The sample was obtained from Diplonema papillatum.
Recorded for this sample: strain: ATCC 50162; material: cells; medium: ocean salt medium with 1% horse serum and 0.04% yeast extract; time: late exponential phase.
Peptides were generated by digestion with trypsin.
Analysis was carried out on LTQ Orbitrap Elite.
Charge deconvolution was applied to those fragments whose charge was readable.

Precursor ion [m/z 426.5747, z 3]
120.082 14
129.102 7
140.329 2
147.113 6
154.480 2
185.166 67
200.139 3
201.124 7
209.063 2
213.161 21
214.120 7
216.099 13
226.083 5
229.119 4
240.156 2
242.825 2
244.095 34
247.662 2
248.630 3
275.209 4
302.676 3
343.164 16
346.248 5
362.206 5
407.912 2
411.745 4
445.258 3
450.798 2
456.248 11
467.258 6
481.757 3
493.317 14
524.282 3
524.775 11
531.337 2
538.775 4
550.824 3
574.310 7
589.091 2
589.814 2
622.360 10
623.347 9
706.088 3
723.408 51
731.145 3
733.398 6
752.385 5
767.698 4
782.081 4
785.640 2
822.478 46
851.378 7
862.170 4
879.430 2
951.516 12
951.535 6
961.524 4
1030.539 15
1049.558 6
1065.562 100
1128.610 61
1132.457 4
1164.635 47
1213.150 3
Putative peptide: VNELVVDYKAK
Confidence: high, 99%
Alternative assignments: n/a
PTMs: none
Monoisotopic mass: 1276.7027 Da
Precursor mass error: -0.3 ppm
Intensity explained: 24%
Bonds covered: 6 of 10
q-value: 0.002
Protein match: Pyruvate, phosphate dikinase (A0A0B6VPV3)
Residues: 490-500
Precursor neutral mass: 1276.702 Da
Termini: one end was not made by the enzyme
Labelled peaks:
y(1)-H2O: 129.102
y(1): 147.113
y(2)-H2O: 200.139
y(2)-NH3: 201.124
b(2): 214.120
b(3): 343.164
y(3): 346.248
y(6) 2+: 362.206
y(7) 2+: 411.745
b(4): 456.248
y(6): 723.408
b(7)-NH3: 752.385
y(7): 822.478